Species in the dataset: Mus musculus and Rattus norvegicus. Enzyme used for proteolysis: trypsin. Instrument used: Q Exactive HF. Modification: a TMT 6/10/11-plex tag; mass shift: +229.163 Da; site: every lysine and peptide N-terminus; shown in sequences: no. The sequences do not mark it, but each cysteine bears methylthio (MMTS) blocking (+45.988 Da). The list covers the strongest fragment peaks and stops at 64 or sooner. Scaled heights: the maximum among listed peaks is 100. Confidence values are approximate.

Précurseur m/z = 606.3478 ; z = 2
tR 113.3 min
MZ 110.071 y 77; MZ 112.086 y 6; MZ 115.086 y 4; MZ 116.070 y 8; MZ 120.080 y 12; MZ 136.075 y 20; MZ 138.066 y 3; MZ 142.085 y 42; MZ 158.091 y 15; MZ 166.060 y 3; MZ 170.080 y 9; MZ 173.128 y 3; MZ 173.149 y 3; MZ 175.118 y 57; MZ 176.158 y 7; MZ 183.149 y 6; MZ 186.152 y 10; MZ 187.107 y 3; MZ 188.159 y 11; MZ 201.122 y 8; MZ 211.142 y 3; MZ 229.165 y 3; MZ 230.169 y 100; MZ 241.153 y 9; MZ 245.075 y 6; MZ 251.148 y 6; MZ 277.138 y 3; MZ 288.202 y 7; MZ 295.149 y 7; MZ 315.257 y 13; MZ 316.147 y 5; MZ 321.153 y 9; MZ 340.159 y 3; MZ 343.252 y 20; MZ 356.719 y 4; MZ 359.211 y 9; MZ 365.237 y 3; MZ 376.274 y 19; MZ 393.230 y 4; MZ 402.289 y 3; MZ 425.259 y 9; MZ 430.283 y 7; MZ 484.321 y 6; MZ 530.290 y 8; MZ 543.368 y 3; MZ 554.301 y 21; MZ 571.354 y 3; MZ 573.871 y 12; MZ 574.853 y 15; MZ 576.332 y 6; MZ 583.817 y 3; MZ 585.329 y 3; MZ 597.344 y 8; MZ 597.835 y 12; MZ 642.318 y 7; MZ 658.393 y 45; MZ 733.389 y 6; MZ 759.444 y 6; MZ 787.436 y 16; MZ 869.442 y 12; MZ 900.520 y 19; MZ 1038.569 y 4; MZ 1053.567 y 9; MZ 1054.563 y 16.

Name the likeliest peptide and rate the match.
- LSLDELHR | 0.99

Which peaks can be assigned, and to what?
immonium H 110.071
immonium R-17 112.086
y1-17 158.091
internal SL-28 173.128
y1 175.118
internal SL 201.122
cleaved tag 230.169
internal DE 245.075
internal LH 251.148
y2-17 295.149
a1 315.257
internal SLD 316.147
b1 343.252
a2 402.289
y3 425.259
b2 430.283
b3 543.368
y4 554.301
precursor-18^2 597.344
precursor-17^2 597.835
b4 658.393
a5 759.444
b5 787.436
y7 869.442
b6 900.520